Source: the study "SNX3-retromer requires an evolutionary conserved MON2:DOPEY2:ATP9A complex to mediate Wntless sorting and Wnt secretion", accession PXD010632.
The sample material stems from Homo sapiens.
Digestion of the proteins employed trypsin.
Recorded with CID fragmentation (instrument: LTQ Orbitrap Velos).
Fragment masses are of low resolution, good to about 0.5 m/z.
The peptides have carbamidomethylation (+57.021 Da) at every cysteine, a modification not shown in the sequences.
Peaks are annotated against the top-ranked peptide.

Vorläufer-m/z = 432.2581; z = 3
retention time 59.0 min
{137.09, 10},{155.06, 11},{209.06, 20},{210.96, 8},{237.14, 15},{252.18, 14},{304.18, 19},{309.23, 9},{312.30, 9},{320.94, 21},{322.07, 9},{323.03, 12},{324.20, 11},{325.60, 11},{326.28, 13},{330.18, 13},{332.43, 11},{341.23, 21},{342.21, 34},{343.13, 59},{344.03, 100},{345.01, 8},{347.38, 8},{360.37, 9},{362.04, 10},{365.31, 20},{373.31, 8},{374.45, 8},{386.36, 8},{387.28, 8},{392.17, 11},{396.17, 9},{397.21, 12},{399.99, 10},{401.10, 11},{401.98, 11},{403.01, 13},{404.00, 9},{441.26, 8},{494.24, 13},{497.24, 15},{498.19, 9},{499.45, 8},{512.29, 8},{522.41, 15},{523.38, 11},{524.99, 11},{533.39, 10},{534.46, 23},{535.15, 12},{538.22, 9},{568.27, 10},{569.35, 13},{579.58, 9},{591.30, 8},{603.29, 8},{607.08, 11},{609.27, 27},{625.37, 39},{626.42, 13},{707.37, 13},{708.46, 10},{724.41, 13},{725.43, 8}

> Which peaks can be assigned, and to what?
155.06 y1 +K(+8) | 252.18 y2 +P | 365.31 y3 +L | 494.24 y4 +E | 609.27 y5 +D | 387.28 y9 3+ | 344.03 b5 2+ | 522.41 b8 2+ +DEL | 441.26 b3-H2O | 137.09 y1-H2O or b2 2+

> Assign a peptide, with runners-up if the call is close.
- K(+8)K(+8)WNLDELPK(+8) [almost certain]

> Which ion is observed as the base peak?
The peak at m/z 344.03 is the ion b5 2+, which here means the first 5 residues (KKWNL), charge 2+.

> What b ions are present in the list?
b5 and b8.

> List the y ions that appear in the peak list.
y1, y2, y3, y4, y5 and y9.